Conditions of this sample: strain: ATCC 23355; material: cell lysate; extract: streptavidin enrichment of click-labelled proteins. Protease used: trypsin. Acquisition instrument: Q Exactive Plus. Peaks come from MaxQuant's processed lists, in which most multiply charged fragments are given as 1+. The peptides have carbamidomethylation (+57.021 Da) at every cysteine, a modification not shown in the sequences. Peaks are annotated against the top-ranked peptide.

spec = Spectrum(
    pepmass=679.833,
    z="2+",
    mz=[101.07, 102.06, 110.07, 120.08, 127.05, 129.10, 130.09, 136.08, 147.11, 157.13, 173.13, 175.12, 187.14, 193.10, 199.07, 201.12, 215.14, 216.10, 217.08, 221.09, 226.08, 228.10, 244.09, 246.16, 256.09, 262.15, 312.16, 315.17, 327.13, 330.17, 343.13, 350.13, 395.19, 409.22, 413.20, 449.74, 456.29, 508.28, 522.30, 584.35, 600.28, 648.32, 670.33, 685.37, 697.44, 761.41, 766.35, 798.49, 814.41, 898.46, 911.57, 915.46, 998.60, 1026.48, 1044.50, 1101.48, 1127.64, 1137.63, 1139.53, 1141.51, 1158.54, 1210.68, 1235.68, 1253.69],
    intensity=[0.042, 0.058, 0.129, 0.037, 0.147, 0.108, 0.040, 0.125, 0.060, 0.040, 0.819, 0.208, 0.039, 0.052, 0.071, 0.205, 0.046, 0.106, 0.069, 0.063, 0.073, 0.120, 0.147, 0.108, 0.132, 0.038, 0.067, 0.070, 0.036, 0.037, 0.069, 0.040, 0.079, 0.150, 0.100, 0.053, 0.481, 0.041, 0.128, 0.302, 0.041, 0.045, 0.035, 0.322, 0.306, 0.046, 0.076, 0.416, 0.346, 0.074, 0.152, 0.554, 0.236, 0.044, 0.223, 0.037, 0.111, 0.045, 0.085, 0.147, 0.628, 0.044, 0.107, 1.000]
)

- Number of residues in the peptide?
  It has 11 residues.

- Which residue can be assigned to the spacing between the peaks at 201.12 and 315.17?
  The observed gap, 114.05, agrees with the residue mass of asparagine (N), 114.04.

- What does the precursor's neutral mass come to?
  The neutral mass is 1357.651 Da, from (m/z − 1.00728) × 2.

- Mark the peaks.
  175.12: y1; 246.16: y2; 409.22: y3; 522.30: y4; 685.37: y5; 814.41: y6; 915.46: y7; 1044.50: y8; 1158.54: y9; 201.12: b2; 315.17: b3; 1026.48: y8-18; 1141.51: y9-17; 173.13: a2; 216.10: int NE-28; 226.08: int NE-18; 244.09: int NE; 102.06: immonium E; 136.08: immonium Y

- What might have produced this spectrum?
  SINETEYLYAR [99%]

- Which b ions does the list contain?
  b2 and b3.